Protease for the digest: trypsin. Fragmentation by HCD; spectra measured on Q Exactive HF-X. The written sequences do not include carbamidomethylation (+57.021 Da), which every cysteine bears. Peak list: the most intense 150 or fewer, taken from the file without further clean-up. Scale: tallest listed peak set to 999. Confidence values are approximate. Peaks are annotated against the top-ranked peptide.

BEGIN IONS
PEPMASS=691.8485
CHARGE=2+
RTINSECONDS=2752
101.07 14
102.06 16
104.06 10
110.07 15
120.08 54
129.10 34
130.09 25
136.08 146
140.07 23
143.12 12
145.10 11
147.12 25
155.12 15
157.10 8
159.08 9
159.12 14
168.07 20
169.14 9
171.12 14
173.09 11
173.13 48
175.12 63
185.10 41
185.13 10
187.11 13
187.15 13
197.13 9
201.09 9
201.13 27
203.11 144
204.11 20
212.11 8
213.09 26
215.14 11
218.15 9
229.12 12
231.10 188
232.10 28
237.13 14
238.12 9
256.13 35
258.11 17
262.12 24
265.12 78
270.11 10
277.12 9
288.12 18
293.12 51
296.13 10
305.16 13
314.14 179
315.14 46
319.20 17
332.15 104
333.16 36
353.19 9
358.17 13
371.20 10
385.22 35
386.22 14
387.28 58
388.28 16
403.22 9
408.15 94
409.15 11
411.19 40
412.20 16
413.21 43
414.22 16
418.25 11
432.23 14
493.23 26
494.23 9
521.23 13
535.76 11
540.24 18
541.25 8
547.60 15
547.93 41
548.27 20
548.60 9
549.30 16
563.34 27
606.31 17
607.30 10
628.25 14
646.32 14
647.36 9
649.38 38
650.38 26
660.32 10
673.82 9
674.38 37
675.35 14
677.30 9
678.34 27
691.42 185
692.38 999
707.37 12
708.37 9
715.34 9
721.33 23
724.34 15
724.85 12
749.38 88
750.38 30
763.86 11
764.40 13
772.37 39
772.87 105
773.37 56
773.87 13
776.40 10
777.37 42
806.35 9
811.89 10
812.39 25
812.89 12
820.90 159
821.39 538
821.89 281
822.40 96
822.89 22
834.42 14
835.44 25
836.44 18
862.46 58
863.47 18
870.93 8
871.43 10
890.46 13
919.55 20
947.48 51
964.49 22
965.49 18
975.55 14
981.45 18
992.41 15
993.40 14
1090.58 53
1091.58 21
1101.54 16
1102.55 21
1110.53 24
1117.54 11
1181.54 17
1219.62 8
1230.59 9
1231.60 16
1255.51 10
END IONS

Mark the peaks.
Imm-E 102.06; y1-H2O+ 129.10; y1-NH3+ 130.09; Imm-Y 136.08; y1+ 147.12; y2-NH3+ 201.13; y2+ 218.15; a2+ 265.12; b2+ 293.12; y3+ 319.20; b3+ 408.15; b3+ isotope 409.15; b4+ 521.23; y5+ 549.30; y6-H2O+ 660.32; y6+ 678.34; y7+ 749.38; y7+ isotope 750.38; y8+ 862.46; y8+ isotope 863.47; y9+ 975.55; y10+ 1090.58; y10+ isotope 1091.58; y11+ 1219.62

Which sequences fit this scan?
1. YEDLLAETETAK	99%
Probably co-isolated: TETVPPTDEHEADFDIVR/3 at m/z 691.00, with y1+ 175.12; b2+ 231.10; b3+ 332.15; y3+ 387.28; y5+ 649.38; y7+ 835.44; y8+ 964.49; y10+ 1230.59